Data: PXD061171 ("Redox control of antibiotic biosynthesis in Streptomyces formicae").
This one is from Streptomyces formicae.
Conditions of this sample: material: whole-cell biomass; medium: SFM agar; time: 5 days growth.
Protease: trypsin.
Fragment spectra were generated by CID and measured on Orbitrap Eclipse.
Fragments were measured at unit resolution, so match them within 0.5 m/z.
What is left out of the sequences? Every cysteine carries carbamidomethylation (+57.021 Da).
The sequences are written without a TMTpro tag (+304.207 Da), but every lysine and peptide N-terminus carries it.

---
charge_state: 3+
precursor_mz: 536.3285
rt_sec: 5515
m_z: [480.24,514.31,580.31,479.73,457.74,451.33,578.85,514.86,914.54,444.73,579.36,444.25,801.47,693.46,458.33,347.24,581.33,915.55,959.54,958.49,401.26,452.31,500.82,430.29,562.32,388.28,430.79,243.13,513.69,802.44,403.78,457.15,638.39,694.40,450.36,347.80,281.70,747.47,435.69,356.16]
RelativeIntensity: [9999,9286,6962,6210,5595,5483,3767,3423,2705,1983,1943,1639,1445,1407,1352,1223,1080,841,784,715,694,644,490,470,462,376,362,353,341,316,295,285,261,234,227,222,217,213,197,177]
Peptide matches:
- GLYYLLEK - 99%
Modified residues: only the fixed ones; Formula: C65[13C]14H125N11[15N]4O19; Error: +0.6 ppm; Matched intensity: 57%; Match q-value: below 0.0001; Observed mass: 1605.964 Da; Residues whose order the peaks leave open: G1-Y3
Matched peaks:
347.24,y3^2+
401.26,b4^2+
403.78,y4^2+
451.33,y1
452.31,y1 iso1
457.74,b5^2+
514.31,b6^2+
562.32,y2-H2O
578.85,b7^2+
580.31,y2
581.33,y2 iso1
638.39,b3
693.46,y3
694.40,y3 iso1
801.47,b4
802.44,b4 iso1
914.54,b5
915.55,b5 iso1